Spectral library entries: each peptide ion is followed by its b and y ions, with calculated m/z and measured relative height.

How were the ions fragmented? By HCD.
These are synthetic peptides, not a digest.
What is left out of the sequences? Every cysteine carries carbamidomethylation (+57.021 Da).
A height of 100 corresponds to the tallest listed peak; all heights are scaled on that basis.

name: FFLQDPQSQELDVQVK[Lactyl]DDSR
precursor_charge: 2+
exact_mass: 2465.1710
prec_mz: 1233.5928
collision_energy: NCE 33
mass: [175.119,262.151,295.144,377.178,408.228,492.205,651.314,692.321,791.389,908.440,919.448,1018.516,1133.543,1246.627,1375.670,1503.729,1590.761,1815.872,1930.899]
rel_int: [40.53,87.45,100.00,49.07,19.86,22.60,12.70,55.47,38.99,17.74,42.68,73.19,38.48,39.62,37.21,17.24,41.02,60.40,10.44]
ion: ["y1","y2","b2","y3","b3","y4","b5","y5","y6","y15 2+","y7","y8","y9","y10","y11","y12","y13","y15","y16"]

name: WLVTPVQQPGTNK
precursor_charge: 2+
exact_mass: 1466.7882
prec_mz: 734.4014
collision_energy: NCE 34
mass: [147.113,261.156,300.171,362.203,399.239,484.762,500.287,516.278,535.285,644.336,772.395,871.463,968.516,1069.564,1168.632,1281.716]
rel_int: [15.97,4.77,89.01,3.60,11.38,26.81,7.19,100.00,7.94,6.73,13.48,6.98,86.67,44.14,34.30,5.83]
ion: ["y1","y2","b2","y3","b3","y9 2+","b4","y5","y10 2+","y6","y7","y8","y9","y10","y11","y12"]

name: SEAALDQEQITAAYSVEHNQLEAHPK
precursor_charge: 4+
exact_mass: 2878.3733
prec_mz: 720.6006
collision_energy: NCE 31
mass: [147.113,217.082,232.134,244.166,288.119,347.698,359.156,381.224,452.262,472.240,517.923,537.278,581.304,587.267,598.964,601.799,636.659,651.333,694.388,694.849,715.326,776.381,803.387,811.900,822.447,844.368,847.418,879.412,897.942,931.454,936.490,954.484,972.427,1018.513,1073.549,1083.035,1085.511,1202.591,1204.578,1214.567,1257.596,1301.660,1328.633,1388.692,1551.755,1622.792,1693.829]
rel_int: [22.88,100.00,0.18,96.39,67.68,2.02,53.27,14.10,18.63,38.60,0.64,17.94,13.23,11.04,2.77,6.96,0.76,12.12,6.32,36.89,16.02,82.03,2.69,56.93,7.51,15.15,61.43,0.85,97.31,1.30,20.00,42.99,15.50,9.61,17.37,9.75,5.58,14.39,6.85,6.27,0.58,4.49,0.72,4.81,4.56,1.38,1.48]
ion: ["y1","b2","y6 3+","y2","b3","y6 2+","b4","y3","y4","b5","y13 3+","y9 2+","y5","b6","y16 3+","y10 2+","y17 3+","y11 2+","y6","y12 2+","b7","y13 2+","y21 3+","y14 2+","y7","b8","y15 2+","b24 3+","y16 2+","y25 3+","y8","y17 2+","b9","y18 2+","y9","y19 2+","b10","y10","y21 2+","b22 2+","b12","y11","b13","y12","y13","y14","y15"]